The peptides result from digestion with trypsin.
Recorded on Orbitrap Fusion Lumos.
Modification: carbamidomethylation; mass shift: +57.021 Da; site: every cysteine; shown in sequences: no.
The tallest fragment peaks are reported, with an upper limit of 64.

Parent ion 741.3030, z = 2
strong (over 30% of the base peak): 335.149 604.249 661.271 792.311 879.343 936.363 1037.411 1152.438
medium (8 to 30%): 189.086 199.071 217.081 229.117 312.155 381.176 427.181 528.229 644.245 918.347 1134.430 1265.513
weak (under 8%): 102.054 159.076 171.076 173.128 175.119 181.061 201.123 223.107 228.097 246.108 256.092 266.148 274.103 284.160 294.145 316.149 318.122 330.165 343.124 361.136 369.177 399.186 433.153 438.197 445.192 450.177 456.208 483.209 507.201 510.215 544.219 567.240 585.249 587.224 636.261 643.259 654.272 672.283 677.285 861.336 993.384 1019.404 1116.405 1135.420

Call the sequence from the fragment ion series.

Precursor: m/z 741.3030; charge: 2+; neutral mass: 1480.591 Da.

Reading from the C-terminal end, the y series starts at water plus a proton (19.018):
y1 175.119: +156.101 = R
y2 335.149: +160.030 = C(+57.02)
y3 450.177: +115.028 = D
y4 507.201: +57.024 = G
y5 604.249: +97.048 = P
y6 661.271: +57.022 = G
y7 792.311: +131.040 = M
y8 879.343: +87.032 = S
y9 936.363: +57.020 = G
y10 1037.411: +101.048 = T
y11 1152.438: +115.027 = D
y12 1265.513: +113.075 = L/I
MH+ exceeds the last y ion by 216.09, corresponding to possibly D + T, or E + S

b series, N-terminal residue first, counted from a proton (1.007):
b2 217.081: +216.074 = possibly D + T, or E + S
b3 330.165: +113.084 = L/I
b4 445.192: +115.027 = D

From these steps alone: [gap 216.074]LDTGSMGPGDCR. Mass does not tell L from I, so L stands for either.

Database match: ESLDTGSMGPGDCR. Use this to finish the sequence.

216.074: ES, 216.075 by calculation
Calculated mass 1480.592 Da; observed 1480.591 Da.

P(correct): 99%
Peak identities: 175.12: y1, 335.15: y2, 450.18: y3, 507.20: y4, 604.25: y5, 661.27: y6, 792.31: y7, 879.34: y8, 936.36: y9, 1037.41: y10, 1152.44: y11, 1265.51: y12, 217.08: b2, 330.17: b3, 445.19: b4, 318.12: y2-17, 433.15: y3-17, 587.22: y5-17, 643.26: y6-18, 644.25: y6-17, 861.34: y8-18, 918.35: y9-18, 1019.40: y10-18, 1134.43: y11-18, 1135.42: y11-17, 199.07: b2-18, 312.16: b3-18, 427.18: b4-18, 528.23: b5-18, 585.25: b6-18, 672.28: b7-18, 102.05: a1, 189.09: a2, 159.08: int TG, 173.13: int SL-28, 201.12: int SL, 228.10: int TGS-18, 229.12: int LD, 246.11: int TGS, 256.09: int DTG-18, 274.10: int DTG, 316.15: int SLD, 361.14: int DTGS